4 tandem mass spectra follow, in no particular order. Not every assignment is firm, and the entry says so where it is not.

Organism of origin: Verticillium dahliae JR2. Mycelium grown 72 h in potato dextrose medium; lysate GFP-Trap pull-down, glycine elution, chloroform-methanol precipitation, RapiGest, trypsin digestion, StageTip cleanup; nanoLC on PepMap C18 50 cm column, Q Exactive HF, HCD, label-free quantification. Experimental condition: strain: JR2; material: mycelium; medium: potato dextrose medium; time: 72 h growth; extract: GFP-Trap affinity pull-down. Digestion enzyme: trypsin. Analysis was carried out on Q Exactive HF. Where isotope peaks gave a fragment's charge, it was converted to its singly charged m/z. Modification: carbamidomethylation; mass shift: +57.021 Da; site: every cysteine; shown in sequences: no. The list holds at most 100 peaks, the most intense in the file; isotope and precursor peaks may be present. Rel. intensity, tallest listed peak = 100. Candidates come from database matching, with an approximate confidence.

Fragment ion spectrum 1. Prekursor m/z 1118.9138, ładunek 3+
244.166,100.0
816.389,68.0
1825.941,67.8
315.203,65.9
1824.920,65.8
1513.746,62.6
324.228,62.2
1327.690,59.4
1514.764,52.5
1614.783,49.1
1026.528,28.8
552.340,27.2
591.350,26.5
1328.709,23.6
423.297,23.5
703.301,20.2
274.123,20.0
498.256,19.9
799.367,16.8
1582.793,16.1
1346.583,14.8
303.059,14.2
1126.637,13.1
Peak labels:
| m/z | ion |
|---|---|
| 244.166 | y(2) +PK |
| 315.203 | y(3) +A |
| 591.350 | y(5) +YL |
| 1126.637 | y(9) |
| 1327.690 | y(12) +GGS |
| 1513.746 | y(14) +GE |
| 1614.783 | y(15) +T |
| 1824.920 | y(17) +PL |
| 274.123 | b(2) +LC |
| 816.389 | b(7) |
| 1026.528 | b(9) +PL |
| 799.367 | b(7)-17 |
| 324.228 | int(PLL) |
| 423.297 | int(VPLL) |
| 498.256 | int(PLTGE) |
| 552.340 | int(PLLVE) |
Putative peptide: LCLSNEVPLLVEYPLTGEGGSFLQFYLAPK (90%)
Modifications: only the fixed ones | Precursor error: -1.8 ppm

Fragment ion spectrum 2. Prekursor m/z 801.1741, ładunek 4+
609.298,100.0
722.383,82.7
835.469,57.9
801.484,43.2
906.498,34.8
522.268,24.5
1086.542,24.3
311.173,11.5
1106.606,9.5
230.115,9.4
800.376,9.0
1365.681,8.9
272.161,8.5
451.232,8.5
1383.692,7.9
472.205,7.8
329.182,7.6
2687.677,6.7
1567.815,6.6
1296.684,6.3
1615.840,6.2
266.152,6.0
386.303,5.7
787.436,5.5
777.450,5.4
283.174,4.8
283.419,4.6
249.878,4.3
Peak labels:
| m/z | ion |
|---|---|
| 451.232 | y(3) +FER |
| 522.268 | y(4) +A |
| 609.298 | y(5) +S |
| 722.383 | y(6) +L |
| 835.469 | y(7) +L |
| 906.498 | y(8) +A |
| 1106.606 | y(10) +SL |
| 1615.840 | y(15) |
| 230.115 | b(3) +GAT |
| 329.182 | b(4) +V |
| 311.173 | b(4)-18 |
| 266.152 | int(PPA) |
| 272.161 | int(ATV) |
| 472.205 | int(QDLD) |
Putative peptide: GATVQDLDPPAALSLHPSDPISLALLSAFER (90%)
Modifications: none | Precursor error: -1.4 ppm | Source protein: Cystathionine beta-synthase (BJF96_g4693, A0A2J8CY50)

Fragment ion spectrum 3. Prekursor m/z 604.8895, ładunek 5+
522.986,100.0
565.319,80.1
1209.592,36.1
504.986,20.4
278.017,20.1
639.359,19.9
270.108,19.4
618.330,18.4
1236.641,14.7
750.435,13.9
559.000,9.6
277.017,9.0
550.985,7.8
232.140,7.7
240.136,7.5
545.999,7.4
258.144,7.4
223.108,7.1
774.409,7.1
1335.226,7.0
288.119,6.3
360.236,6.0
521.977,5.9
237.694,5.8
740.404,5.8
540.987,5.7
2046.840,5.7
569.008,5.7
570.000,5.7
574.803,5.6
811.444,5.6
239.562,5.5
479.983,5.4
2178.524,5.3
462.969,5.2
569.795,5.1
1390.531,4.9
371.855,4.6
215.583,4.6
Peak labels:
| m/z | ion |
|---|---|
| 232.140 | y(2) +GR |
| 565.319 | y(5) +PHV |
| 750.435 | y(7) +GK |
| 618.330 | y(12)^2 |
| 288.119 | b(3) +GTE |
| 270.108 | b(3)-18 |
| 240.136 | int(AAP) |
Putative peptide: GTEASSEEPHISTSTEAAPTATDGKPHVGR (60%); alternatively something unlisted (40%)

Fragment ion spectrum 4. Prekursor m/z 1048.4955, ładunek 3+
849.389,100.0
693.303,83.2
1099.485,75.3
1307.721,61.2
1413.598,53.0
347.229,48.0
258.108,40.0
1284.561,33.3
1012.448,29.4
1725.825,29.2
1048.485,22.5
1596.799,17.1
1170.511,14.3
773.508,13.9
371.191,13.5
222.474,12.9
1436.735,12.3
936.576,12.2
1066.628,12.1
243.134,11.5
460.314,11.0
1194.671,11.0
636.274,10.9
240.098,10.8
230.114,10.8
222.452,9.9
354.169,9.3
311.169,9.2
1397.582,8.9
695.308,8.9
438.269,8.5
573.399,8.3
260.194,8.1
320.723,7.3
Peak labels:
| m/z | ion |
|---|---|
| 636.274 | y(5) |
| 693.303 | y(6) +G |
| 849.389 | y(8) +GV |
| 1012.448 | y(9) +Y |
| 1099.485 | y(10) +S |
| 1170.511 | y(11) +A |
| 1284.561 | y(12) +N |
| 1413.598 | y(13) +E |
| 311.169 | b(4)-18 |
| 1048.485 | prec^3 |
| 230.114 | int(GAT) |
| 243.134 | int(IE) |
Putative peptide: VGATILSNAGQFTDGANIENASYGVGTCAER (90%)
Modifications: only the fixed ones | Precursor error: +0.7 ppm | Source protein: Cytidine deaminase (BJF96_g2162, A0A2J8FT67)